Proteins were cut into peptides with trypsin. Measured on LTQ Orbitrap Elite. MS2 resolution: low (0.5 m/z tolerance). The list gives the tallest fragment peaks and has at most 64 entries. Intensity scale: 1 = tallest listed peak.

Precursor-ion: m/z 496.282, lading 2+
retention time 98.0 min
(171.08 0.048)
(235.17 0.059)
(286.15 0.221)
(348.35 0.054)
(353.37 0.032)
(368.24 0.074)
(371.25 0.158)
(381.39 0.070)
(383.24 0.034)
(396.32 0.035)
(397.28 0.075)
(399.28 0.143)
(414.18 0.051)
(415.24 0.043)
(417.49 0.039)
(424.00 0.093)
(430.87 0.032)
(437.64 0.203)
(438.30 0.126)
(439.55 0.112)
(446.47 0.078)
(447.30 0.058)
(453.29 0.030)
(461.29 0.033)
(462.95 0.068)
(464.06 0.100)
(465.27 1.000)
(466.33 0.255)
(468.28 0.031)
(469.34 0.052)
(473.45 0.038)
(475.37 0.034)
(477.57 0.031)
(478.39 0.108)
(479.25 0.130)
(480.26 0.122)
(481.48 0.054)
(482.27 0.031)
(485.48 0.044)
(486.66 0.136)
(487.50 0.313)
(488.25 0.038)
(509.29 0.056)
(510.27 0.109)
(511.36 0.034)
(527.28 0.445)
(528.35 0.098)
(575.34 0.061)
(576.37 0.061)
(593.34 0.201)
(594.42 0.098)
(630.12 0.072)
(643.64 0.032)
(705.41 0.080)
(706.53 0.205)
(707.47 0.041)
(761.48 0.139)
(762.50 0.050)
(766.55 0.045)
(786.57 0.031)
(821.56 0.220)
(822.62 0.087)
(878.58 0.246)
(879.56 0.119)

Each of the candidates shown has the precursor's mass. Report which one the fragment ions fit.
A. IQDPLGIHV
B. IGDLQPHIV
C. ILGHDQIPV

Which one? B, IGDLQPHIV. Matched b and y ion counts: 4 for A, 15 for B and 4 for C.

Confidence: 0.99
Explained peaks: 171.08 -> b2+; 286.15 -> b3+; 368.24 -> y3+; 371.25 -> a4+; 399.28 -> b4+; 465.27 -> y4+; 466.33 -> y4+ isotope; 487.50 -> precursor-H2O++; 509.29 -> b5-H2O+; 510.27 -> b5-NH3+; 511.36 -> b5-NH3+ isotope; 527.28 -> b5+; 528.35 -> b5+ isotope; 593.34 -> y5+; 594.42 -> y5+ isotope; 706.53 -> y6+; 707.47 -> y6+ isotope; 761.48 -> b7+; 762.50 -> b7+ isotope; 821.56 -> y7+; 822.62 -> y7+ isotope; 878.58 -> y8+; 879.56 -> y8+ isotope